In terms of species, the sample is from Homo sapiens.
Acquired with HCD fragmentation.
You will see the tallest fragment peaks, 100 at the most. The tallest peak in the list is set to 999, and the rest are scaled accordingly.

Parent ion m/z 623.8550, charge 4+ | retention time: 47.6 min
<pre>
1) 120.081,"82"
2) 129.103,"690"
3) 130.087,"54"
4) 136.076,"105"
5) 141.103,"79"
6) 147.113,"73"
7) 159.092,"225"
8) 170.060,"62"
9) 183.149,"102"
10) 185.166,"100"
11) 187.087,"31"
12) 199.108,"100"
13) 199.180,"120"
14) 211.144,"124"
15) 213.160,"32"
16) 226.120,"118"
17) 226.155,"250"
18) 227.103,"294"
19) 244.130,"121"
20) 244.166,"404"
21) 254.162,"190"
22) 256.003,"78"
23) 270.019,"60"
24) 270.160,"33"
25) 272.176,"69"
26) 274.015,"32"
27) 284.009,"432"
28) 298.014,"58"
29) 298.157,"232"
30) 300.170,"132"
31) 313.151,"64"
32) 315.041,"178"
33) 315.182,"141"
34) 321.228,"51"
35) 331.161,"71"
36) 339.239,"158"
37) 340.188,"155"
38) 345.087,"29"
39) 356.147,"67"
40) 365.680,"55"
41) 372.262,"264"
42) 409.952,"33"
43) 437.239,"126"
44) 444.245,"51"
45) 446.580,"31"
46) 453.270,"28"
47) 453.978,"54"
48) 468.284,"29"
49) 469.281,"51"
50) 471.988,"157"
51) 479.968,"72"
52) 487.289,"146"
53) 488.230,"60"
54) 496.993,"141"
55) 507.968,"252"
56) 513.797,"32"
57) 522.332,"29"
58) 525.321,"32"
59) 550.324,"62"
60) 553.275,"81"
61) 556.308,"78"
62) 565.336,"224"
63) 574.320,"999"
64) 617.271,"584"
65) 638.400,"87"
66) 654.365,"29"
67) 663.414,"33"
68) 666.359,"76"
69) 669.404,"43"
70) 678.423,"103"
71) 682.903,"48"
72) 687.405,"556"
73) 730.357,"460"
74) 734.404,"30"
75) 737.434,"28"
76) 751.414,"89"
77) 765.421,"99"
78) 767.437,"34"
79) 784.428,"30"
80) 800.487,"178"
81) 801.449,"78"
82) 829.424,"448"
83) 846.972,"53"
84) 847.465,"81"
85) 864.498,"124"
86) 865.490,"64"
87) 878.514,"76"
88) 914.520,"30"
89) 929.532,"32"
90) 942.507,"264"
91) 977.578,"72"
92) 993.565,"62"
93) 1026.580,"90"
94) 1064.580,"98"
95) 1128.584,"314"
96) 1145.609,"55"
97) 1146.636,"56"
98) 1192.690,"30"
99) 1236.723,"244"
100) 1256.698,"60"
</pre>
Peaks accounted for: {"y1 +K": 147.11, "y2 +P": 244.17, "y3 +K": 372.26, "y4 +D": 487.29, "y5 +S": 574.32, "y6 +L": 687.41, "y7 +L": 800.49, "y8 +E": 929.53, "y9 +P": 1026.58, "y9^2+": 513.80, "y11 +PL": 1236.72, "b2 +RP": 254.16, "b4 +SM[+15.9949]": 488.23, "b5 +E": 617.27, "b6 +L": 730.36, "b6^2+": 365.68, "b7 +V": 829.42, "b8 +L": 942.51, "b9 +W": 1128.58, "y1-18": 129.10, "y1-17": 130.09, "y2-18": 226.16, "y4-18": 469.28, "y5-18": 556.31, "y13-17^2+": 767.44, "b5-64": 553.28, "b6-64": 666.36, "b8-64": 878.51, "b10-64": 1192.69, "a8": 914.52, "int(PL-28)": 183.15, "int(LV-28)": 185.17, "int(PE-28)": 199.11, "int(PL)": 211.14, "int(LV)": 213.16, "int(PE)": 227.10, "int(DK)": 244.13, "int(LW-28)": 272.18, "int(LW)": 300.17, "int(SDK-18)": 313.15, "int(WK)": 315.18, "int(SDK)": 331.16, "int(KPL)": 339.24, "int(LPE)": 340.19, "int(PLPE)": 437.24, "int(LSDK)": 444.25, "int(LPEL)": 453.27, "int(LWKP)": 525.32, "int(PLPEL)": 550.32, "imm W": 159.09}
Proposed sequence: RPSM[+15.9949]ELVLWKPLPELLSDKPK (99%)
PTMs: oxidation on M4
Protein match: Coiled-coil domain-containing protein 117 (CCDC117, Q8IWD4)
Position in protein: 203-223
Organism: Homo sapiens
Stretches of unproven order: R1-P2, S3-M4, P11-L12